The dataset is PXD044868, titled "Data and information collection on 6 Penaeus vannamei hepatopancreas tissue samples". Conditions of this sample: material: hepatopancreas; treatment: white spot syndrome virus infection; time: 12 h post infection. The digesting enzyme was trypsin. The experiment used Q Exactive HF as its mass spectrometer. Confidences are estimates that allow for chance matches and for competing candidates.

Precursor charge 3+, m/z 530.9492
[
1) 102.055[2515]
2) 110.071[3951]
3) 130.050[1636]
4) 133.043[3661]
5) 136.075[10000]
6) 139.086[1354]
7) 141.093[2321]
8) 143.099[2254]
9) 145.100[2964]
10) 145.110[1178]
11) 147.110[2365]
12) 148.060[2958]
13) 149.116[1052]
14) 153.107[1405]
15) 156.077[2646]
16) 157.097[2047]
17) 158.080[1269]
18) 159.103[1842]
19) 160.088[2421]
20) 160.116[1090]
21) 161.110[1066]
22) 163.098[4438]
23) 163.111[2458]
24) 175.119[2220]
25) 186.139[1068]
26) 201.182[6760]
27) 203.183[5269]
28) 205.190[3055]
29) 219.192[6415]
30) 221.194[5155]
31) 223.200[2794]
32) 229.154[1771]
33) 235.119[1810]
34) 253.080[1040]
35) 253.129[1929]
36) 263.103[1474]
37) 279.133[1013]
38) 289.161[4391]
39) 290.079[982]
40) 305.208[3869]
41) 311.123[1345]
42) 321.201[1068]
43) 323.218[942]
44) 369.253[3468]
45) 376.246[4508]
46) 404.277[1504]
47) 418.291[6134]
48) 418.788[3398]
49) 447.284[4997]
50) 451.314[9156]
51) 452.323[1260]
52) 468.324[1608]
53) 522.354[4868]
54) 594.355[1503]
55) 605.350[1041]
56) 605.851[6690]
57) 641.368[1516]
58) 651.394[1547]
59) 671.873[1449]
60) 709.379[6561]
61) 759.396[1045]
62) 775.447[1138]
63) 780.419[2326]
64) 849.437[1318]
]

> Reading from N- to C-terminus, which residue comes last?
Lysine (K)

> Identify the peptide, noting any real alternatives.
(itraq8)-AAFDAC(cam)EAK(itraq8) - 0.99

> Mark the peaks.
102.055 is imm E, 133.043 is imm C(cam), 376.246 is b1, 447.284 is b2, 451.314 is y1, 522.354 is y2, 594.355 is b3, 651.394 is y3, 709.379 is b4, 780.419 is b5

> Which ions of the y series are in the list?
y1, y2 and y3.

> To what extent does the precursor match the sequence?
m/z calculated: 530.9517. Resulting error: -4.7 ppm.

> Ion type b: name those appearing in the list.
b1, b2, b3, b4 and b5.

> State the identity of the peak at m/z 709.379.
mz=709.379; ion=b4; description=the first 4 residues (AAFD), charge 1+